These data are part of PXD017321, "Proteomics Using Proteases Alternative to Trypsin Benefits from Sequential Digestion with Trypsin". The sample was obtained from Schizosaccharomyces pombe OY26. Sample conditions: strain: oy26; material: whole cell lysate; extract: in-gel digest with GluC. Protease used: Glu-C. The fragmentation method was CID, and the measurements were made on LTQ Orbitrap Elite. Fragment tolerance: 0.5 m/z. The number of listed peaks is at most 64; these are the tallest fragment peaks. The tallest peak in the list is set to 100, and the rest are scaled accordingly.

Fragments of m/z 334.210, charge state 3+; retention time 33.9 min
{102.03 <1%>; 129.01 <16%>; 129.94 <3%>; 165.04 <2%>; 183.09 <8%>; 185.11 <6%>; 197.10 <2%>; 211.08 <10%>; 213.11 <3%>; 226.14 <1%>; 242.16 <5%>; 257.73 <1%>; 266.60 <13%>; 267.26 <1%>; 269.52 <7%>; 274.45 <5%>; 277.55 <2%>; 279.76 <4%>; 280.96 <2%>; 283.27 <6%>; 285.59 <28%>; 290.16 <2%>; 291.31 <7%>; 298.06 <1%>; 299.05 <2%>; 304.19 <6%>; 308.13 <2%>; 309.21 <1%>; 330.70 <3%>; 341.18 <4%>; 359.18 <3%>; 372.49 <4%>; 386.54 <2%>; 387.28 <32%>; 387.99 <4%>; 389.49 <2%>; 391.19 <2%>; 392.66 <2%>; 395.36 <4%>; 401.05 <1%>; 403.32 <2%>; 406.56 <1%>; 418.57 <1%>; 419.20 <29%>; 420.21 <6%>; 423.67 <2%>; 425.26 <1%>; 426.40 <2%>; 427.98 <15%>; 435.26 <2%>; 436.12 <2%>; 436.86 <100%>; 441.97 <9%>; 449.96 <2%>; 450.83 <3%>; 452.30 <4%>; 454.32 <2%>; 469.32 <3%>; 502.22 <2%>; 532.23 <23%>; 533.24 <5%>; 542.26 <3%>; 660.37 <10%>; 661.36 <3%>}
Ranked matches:
- KVIKIDRE (very high, 99%)
Backbone bonds with an ion: 6 of 7
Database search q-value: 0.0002
Protein match: Vigilin 1 (vgl1, O59810)
Location: 970-977
Measured neutral mass: 999.608 Da
Fragment matches:
* 211.08 = b2-NH3
* 266.60 = y4++
* 285.59 = b7+++ or y7-H2O+++
* 304.19 = y2
* 330.70 = y5++
* 341.18 = b3
* 387.28 = y6++
* 419.20 = y3
* 420.21 = y3 iso1
* 436.86 = y7++
* 469.32 = b4
* 532.23 = y4
* 533.24 = y4 iso1
* 660.37 = y5
* 661.36 = y5 iso1